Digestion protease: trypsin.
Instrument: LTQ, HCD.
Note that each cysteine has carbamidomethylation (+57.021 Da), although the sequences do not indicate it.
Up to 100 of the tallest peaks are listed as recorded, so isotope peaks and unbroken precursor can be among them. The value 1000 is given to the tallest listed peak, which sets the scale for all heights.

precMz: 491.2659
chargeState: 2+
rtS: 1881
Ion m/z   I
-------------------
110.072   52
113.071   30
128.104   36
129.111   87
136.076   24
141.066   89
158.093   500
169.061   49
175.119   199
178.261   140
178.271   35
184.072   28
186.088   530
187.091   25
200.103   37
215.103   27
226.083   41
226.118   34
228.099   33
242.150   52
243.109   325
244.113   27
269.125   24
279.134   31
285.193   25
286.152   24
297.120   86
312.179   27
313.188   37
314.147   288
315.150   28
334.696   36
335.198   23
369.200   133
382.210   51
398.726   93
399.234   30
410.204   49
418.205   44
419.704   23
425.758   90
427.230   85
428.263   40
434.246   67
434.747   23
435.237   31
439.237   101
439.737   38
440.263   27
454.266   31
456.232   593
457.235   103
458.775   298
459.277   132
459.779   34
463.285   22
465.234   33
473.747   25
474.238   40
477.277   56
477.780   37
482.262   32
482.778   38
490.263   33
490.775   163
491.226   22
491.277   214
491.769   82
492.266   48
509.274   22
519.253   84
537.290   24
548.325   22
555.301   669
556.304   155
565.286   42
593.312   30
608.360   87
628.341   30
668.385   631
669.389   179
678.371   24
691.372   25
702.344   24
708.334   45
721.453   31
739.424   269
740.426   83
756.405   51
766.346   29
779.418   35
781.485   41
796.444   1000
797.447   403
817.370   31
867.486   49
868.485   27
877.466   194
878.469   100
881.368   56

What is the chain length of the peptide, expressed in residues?
It contains 10 residues.

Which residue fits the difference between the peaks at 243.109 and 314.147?
They sit 71.038 apart, and that matches alanine (A) (residue mass 71.037).

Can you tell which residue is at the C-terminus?
That is arginine (R).

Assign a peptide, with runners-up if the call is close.
NAGALVSGHR [very strong, 99%]

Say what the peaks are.
110.07	imm(H)
158.09	a2
169.06	b2-17
175.12	y1
186.09	b2
187.09	b2 M+1
200.10	AGA internal
226.08	b3-17
242.15	GAL internal
243.11	b3
244.11	b3 M+1
286.15	a4
297.12	b4-17
312.18	y2
313.19	AGAL internal
314.15	b4
315.15	b4 M+1
334.70	y6^2+
335.20	y6^2+ M+1
369.20	y3
398.73	y8^2+
399.23	a5
410.20	b5-17
427.23	b5
434.25	y9^2+
434.75	y9^2+ M+1
456.23	y4
457.24	y4 M+1
482.26	parent-18^2+
509.27	b6-17
537.29	y5-18
555.30	y5
556.30	y5 M+1
668.39	y6
669.39	y6 M+1
739.42	y7
740.43	y7 M+1
779.42	y8-17
796.44	y8
797.45	y8 M+1
867.49	y9
868.49	y9 M+1

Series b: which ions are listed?
b2, b3, b4 and b5.

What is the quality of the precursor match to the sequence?
Against the calculated m/z of 491.2649, the error is +2.1 ppm.

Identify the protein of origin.
Probable efflux transporter, permease protein (RHE_CH00792, Q2KC33), residues 448 to 457.